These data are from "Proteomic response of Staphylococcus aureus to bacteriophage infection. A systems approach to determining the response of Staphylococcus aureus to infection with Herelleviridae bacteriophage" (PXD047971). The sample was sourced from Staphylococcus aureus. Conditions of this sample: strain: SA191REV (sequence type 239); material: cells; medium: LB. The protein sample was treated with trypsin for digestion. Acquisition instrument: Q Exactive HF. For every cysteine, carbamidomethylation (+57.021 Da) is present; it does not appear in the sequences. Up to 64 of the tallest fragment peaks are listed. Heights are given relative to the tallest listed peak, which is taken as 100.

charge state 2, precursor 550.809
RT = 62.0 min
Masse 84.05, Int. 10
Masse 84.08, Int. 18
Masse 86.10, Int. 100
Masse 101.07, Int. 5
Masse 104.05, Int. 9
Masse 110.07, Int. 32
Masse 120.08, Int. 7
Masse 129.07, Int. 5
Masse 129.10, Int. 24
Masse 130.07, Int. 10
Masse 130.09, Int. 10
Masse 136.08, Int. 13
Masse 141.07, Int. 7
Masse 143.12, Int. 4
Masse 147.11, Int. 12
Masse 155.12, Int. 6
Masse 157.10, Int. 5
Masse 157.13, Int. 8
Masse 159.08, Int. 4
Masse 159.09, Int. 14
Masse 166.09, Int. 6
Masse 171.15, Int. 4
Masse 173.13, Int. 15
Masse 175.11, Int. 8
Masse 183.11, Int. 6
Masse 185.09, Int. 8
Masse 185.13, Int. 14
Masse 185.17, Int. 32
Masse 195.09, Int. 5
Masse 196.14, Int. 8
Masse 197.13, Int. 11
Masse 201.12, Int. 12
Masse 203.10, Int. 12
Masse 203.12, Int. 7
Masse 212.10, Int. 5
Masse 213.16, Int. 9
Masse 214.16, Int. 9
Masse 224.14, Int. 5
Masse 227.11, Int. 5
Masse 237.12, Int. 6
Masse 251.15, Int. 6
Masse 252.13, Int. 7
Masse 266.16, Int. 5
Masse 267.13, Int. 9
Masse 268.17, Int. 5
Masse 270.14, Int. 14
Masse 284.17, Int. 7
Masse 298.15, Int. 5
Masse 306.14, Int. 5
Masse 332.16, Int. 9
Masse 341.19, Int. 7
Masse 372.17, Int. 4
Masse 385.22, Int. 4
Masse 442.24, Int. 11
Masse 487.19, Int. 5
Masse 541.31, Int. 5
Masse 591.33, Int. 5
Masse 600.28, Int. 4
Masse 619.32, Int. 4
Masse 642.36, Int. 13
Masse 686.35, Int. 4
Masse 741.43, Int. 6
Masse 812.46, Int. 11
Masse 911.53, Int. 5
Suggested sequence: QLLDAYHIK 55%
Peak labels:
mz,ion
84.05,immonium Q-NH3
84.08,immonium K-NH3
86.10,immonium L/I
101.07,a(1)
110.07,immonium H
129.10,y(1)-H2O
130.09,y(1)-NH3
136.08,immonium Y
147.11,y(1)
214.16,a(2)
224.14,b(2)-H2O
372.17,int(AYH)
487.19,int(DAYH)
686.35,b(6)-H2O